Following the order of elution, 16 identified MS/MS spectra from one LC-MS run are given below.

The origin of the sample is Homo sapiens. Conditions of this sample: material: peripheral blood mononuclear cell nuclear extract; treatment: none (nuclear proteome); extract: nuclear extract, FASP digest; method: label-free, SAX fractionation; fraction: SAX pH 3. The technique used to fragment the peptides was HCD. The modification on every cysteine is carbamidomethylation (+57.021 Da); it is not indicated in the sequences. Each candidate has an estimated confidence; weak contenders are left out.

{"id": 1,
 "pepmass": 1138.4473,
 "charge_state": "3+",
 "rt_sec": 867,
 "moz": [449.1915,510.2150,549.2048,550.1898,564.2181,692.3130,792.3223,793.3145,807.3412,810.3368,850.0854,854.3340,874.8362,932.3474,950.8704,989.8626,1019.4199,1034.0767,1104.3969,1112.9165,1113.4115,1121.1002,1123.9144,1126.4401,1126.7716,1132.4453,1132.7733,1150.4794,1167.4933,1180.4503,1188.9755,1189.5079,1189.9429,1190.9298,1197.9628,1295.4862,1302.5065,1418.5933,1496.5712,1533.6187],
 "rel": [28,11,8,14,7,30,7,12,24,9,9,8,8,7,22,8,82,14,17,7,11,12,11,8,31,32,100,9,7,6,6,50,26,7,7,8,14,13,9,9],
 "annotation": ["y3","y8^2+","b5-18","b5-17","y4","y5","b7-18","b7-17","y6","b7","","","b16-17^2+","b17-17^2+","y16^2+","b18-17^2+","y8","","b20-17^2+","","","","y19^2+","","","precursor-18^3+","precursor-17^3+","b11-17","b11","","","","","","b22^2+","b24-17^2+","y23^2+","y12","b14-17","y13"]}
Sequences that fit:
1. QADHDKDGKGDACDHDDDNDGIPDDKDNCR (0.90)
Modified residues: only the fixed ones; Molecular formula: C130H197N45O60S2; Calculated mass: 3412.3189 Da; Organism: Homo sapiens; Residues the ladder does not order: Q1-D7, G8-D11, A12-D14, H15-D17, N19-I22, P23-D24, N28-R30

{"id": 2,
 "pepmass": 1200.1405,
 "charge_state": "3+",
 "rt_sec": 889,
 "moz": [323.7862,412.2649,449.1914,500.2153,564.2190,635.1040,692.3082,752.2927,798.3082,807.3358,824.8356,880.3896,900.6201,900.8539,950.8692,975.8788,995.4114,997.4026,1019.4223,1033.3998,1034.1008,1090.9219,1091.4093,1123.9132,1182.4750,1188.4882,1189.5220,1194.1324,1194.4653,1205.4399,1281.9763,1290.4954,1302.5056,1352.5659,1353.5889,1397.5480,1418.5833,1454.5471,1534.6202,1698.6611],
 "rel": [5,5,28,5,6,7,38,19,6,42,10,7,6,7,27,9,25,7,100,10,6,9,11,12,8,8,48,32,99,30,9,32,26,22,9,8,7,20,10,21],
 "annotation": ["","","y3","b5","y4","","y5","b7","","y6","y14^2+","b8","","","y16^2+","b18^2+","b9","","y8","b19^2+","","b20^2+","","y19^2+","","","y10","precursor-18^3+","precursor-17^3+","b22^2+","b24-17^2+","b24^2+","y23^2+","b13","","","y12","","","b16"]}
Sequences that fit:
1. ANQADHDKDGKGDACDHDDDNDGIPDDKDNCR (0.90)
Modified residues: only the fixed ones; Molecular formula: C137H208N48O63S2; Calculated mass: 3597.3989 Da; Organism: Homo sapiens; Residues the ladder does not order: A1-D5, H6-D7, G10-D13, A14-D16, H17-D18, N21-D22, G23-I24, P25-D26, N30-R32

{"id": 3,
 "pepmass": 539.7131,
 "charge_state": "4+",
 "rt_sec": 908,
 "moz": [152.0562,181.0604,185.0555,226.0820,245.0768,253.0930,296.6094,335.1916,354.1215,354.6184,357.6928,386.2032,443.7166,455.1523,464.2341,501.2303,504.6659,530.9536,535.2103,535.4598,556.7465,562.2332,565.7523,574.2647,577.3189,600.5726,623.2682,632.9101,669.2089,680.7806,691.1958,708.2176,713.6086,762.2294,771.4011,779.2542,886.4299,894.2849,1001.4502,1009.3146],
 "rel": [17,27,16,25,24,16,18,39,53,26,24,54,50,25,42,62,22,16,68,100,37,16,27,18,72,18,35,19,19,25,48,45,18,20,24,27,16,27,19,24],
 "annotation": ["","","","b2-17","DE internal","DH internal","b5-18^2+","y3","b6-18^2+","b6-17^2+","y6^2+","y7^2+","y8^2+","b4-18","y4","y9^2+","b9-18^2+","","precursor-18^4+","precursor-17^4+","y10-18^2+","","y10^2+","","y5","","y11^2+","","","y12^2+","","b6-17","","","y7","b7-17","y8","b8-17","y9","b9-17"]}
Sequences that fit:
1. QNDDHDADDEDDGHLESTK (0.99)
Modified residues: none; Molecular formula: C83H122N26O42; Calculated mass: 2154.8210 Da; Organism: Homo sapiens; Residues the ladder does not order: Q1-A7, S17-K19

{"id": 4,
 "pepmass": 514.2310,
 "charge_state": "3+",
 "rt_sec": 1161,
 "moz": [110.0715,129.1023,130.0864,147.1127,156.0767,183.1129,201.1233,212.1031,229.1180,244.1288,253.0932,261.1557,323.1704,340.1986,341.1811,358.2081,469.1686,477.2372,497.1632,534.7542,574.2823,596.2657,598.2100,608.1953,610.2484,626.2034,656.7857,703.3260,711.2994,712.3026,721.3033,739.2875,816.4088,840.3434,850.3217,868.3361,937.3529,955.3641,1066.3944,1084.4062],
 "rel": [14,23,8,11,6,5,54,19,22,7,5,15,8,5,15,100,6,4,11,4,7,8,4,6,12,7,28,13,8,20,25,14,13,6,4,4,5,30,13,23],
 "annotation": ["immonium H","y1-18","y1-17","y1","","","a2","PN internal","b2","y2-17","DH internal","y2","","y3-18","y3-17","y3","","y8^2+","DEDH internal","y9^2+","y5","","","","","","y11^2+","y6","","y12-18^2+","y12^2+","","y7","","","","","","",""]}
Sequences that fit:
1. VEDEDHLETDPNK (0.99)
Modified residues: none; Molecular formula: C63H97N17O28; Calculated mass: 1539.6689 Da; Organism: Homo sapiens; Residues the ladder does not order: D3-E4, T9-D10

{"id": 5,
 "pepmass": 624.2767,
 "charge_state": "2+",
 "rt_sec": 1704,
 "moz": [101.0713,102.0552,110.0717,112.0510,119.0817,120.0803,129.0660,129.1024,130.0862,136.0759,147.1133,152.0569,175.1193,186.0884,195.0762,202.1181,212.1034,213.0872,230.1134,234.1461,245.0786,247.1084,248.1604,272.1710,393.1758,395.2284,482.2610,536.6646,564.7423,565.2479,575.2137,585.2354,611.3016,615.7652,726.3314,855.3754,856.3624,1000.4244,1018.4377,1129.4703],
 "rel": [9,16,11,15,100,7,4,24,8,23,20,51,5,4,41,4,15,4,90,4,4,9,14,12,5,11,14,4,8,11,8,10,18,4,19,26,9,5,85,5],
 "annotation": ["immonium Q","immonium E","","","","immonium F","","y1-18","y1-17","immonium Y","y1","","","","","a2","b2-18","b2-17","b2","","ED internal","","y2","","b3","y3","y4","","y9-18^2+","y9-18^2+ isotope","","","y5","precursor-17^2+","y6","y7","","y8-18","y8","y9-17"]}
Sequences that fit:
1. TQYEDESFTK (0.99)
Modified residues: none; Molecular formula: C54H78N12O22; Calculated mass: 1246.5354 Da; Organism: Homo sapiens; Residues the ladder does not order: T1-Q2

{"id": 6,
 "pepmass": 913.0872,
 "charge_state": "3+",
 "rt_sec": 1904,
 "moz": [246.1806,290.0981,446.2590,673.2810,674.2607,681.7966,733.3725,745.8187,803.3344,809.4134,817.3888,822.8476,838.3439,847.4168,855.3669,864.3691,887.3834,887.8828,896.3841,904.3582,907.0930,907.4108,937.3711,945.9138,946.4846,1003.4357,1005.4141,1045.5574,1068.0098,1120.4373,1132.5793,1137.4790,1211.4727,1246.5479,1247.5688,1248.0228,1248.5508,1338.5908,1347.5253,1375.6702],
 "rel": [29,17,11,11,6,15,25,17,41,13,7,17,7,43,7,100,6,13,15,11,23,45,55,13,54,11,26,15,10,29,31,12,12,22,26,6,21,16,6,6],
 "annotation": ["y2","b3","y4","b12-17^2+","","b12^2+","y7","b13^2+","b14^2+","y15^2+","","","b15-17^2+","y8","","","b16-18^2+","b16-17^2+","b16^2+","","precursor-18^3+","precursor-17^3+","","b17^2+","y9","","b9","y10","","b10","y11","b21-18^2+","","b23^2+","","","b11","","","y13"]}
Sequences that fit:
1. SSDVTDREDDKNQDSVVNGTEAEVK (0.99)
Modified residues: none; Molecular formula: C108H177N33O50; Calculated mass: 2736.2322 Da; Organism: Homo sapiens; Residues the ladder does not order: S1-D3, V4-D9, G19-E21, A22-E23, V24-K25

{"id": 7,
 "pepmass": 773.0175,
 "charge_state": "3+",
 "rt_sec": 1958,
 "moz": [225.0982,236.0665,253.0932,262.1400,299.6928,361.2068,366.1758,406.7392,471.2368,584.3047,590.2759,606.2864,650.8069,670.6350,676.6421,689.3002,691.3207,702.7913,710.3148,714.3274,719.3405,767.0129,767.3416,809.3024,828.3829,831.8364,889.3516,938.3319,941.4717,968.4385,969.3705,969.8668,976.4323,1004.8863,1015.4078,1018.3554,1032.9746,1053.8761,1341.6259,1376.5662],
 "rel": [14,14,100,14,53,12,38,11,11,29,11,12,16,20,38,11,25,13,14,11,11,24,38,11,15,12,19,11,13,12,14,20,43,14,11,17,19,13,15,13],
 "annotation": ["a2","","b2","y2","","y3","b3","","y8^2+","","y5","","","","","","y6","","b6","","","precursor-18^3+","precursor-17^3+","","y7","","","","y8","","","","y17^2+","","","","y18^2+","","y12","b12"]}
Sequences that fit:
1. DHISQEHEGDLDLHTNDVDK (0.99)
Modified residues: none; Molecular formula: C95H145N29O39; Calculated mass: 2316.0254 Da; Organism: Homo sapiens; Residues the ladder does not order: D1-H2, S4-E6, H7-E8, G9-D12, N16-D17, D19-K20

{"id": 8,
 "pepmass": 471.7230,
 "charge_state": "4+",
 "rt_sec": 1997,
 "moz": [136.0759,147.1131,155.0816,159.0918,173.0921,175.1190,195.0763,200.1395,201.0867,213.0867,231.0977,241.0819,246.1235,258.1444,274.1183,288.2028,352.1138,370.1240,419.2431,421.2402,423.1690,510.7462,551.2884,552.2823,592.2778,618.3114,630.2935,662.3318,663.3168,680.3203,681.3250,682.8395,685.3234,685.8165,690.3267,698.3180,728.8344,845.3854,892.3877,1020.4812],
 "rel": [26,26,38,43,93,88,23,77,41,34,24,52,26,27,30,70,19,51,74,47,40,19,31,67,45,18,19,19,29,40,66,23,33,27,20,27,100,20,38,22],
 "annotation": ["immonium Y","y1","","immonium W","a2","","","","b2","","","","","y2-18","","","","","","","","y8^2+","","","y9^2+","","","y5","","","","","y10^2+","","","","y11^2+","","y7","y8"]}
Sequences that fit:
1. AENLSWYKDDEEKEK (0.99)
Modified residues: none; Molecular formula: C82H122N20O31; Calculated mass: 1882.8585 Da; Organism: Homo sapiens; Residues the ladder does not order: A1-E2, N3-L4, E11-E14

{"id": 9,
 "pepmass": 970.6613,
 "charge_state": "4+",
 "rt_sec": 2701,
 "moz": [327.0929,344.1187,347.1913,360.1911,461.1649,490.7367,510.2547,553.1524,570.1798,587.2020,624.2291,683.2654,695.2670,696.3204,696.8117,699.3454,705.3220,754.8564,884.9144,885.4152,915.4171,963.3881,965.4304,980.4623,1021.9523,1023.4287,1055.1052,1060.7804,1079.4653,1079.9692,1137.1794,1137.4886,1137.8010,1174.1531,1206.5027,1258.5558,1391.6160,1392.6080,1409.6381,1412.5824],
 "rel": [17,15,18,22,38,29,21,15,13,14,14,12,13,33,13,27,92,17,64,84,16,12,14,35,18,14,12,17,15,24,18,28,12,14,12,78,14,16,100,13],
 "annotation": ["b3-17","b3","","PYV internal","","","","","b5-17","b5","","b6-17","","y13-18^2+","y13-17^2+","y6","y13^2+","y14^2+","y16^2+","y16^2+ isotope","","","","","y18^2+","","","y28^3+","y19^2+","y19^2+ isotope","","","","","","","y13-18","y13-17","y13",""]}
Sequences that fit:
1. DNNQDIDEDGHQNNLDNCPYVPNANQADHDKDGK (0.90)
Modified residues: only the fixed ones; Molecular formula: C155H231N51O65S; Calculated mass: 3878.6059 Da; Organism: Homo sapiens; Residues the ladder does not order: D1-N3, Q4-D5, D7-L15, N17-C18, P19-Y20, P22-D28, H29-K34

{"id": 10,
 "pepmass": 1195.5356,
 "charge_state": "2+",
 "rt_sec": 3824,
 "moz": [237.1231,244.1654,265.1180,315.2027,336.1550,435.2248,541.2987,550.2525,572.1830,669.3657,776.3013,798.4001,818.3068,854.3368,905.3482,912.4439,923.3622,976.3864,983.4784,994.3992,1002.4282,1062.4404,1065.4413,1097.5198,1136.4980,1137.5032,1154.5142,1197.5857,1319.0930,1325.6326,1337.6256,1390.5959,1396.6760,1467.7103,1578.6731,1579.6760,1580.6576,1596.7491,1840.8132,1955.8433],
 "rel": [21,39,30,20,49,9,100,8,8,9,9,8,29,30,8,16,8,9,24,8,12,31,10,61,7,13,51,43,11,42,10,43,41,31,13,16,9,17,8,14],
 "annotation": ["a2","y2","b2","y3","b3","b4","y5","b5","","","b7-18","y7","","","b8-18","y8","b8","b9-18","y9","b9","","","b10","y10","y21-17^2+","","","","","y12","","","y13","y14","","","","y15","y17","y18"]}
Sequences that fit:
1. TYAVDDEEAAEVNANEQPEAPK (0.99)
Modified residues: none; Molecular formula: C100H152N26O42; Calculated mass: 2389.0557 Da; Organism: Homo sapiens; Residues the ladder does not order: T1-Y2, D6-E7, E11-V12, E16-Q17, P18-E19, P21-K22

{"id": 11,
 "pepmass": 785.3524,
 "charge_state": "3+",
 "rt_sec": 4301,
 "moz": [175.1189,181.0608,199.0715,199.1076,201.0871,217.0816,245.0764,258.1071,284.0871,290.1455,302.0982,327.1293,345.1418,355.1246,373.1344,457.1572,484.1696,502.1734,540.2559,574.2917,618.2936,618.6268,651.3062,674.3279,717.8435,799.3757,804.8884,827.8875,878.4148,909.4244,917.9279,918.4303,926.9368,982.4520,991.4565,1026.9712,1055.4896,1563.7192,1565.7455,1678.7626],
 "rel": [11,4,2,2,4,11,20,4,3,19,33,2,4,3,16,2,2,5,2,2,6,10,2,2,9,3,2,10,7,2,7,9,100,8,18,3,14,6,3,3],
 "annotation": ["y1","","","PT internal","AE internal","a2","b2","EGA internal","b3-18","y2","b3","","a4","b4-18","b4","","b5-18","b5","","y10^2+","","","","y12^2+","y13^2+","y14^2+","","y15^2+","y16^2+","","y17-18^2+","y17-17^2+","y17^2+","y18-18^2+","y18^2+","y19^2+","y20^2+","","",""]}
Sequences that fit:
1. DEGAEPTGYSAELSSEGIRDDR (0.99)
Modified residues: none; Molecular formula: C95H148N28O42; Calculated mass: 2353.0306 Da; Organism: Homo sapiens; Residues the ladder does not order: D1-E2, A11-E12, L13-D20

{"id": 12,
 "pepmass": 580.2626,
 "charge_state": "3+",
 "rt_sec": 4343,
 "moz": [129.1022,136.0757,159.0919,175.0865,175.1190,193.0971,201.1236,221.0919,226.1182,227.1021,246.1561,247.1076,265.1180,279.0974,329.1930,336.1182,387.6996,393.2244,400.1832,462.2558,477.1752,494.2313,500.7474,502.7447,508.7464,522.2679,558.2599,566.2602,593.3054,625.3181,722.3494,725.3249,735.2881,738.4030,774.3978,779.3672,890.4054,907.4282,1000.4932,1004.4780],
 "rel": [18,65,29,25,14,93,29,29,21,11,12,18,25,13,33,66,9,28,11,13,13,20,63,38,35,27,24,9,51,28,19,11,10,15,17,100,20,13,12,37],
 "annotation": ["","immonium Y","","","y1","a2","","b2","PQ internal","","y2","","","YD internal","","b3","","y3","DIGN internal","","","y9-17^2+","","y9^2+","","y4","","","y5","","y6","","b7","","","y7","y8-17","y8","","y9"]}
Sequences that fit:
1. GYDIGNDPQGEAEFAR (0.99)
Modified residues: none; Molecular formula: C74H107N21O28; Calculated mass: 1737.7594 Da; Organism: Homo sapiens; Residues the ladder does not order: G1-Y2, I4-D7

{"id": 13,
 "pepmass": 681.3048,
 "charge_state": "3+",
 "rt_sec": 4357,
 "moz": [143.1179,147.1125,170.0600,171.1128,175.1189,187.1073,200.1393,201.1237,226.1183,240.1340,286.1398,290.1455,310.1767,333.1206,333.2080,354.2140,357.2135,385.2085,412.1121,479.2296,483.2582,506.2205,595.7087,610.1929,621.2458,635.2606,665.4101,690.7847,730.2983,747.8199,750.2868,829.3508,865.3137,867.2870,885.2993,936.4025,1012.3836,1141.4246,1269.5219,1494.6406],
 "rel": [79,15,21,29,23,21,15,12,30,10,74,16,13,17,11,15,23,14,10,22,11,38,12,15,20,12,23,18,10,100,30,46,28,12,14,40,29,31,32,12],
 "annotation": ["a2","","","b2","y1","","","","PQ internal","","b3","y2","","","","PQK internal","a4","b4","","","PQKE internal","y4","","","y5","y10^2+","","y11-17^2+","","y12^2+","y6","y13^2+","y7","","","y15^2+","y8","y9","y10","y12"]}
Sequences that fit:
1. GIDVYPQKEFDEDSEDR (0.99)
Modified residues: none; Molecular formula: C87H128N22O35; Calculated mass: 2040.8912 Da; Organism: Homo sapiens; Residues the ladder does not order: G1-I2, P6-Q7, S14-E15

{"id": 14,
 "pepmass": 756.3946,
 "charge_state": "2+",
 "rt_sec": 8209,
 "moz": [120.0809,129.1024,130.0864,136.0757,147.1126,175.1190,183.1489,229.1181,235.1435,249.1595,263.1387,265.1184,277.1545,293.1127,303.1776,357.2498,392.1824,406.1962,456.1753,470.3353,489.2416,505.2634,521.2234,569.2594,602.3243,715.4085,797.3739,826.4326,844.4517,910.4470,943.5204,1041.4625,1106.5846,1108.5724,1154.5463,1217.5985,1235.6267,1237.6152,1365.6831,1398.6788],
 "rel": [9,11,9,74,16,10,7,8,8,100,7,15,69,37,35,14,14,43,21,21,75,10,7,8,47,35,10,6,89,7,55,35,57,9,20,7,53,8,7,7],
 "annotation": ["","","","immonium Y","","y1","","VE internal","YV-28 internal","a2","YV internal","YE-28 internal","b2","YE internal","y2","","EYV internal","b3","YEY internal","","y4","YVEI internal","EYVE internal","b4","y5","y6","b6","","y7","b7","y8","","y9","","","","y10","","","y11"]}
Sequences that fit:
1. IYEYVEILGEQR (0.99)
Modified residues: none; Molecular formula: C69H106N16O22; Calculated mass: 1510.7668 Da; Organism: Homo sapiens; Residues the ladder does not order: G9-E10

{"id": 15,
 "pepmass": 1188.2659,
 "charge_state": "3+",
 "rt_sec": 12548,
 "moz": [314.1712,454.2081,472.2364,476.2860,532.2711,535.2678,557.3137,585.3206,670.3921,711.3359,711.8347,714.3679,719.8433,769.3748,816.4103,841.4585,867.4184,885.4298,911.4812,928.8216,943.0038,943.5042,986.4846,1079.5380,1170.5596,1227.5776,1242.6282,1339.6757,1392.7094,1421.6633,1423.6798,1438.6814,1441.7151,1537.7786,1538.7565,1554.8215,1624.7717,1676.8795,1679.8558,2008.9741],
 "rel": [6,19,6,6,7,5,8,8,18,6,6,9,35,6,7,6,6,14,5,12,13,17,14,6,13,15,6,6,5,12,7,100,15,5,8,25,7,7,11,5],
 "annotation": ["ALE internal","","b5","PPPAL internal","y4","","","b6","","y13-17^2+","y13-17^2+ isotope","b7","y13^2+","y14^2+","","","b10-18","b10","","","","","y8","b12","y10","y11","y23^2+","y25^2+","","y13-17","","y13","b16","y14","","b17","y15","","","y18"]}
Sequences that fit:
1. SALEALEGGGPPPPPALPTWSVPNGPSPEEVEQQK (0.90)
Modified residues: none; Molecular formula: C159H244N40O53; Calculated mass: 3561.7627 Da; Organism: Homo sapiens; Residues the ladder does not order: S1-A5, P13-A16, P18-W20, P23-N24, P26-S27, P28-V31, E32-K35

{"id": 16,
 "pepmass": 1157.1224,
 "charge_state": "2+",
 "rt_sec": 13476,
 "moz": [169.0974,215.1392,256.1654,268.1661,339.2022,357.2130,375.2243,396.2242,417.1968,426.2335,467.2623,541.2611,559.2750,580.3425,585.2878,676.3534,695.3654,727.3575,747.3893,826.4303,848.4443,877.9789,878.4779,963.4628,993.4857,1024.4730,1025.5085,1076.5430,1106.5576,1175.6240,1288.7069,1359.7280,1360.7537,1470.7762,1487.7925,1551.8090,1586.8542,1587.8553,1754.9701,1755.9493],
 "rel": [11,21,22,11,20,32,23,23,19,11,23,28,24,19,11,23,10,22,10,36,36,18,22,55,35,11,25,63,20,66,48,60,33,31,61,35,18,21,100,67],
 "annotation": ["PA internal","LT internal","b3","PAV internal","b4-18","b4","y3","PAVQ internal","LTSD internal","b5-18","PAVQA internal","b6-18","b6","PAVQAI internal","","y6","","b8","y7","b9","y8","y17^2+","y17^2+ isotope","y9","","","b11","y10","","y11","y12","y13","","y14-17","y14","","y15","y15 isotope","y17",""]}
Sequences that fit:
1. AALTSDPAVQAIVLDTASDVLDK (0.90)
Modified residues: none; Molecular formula: C100H169N25O37; Calculated mass: 2312.2111 Da; Organism: Homo sapiens; Residues the ladder does not order: A1-L3, S5-D6, P7-A8, S18-V20, L21-K23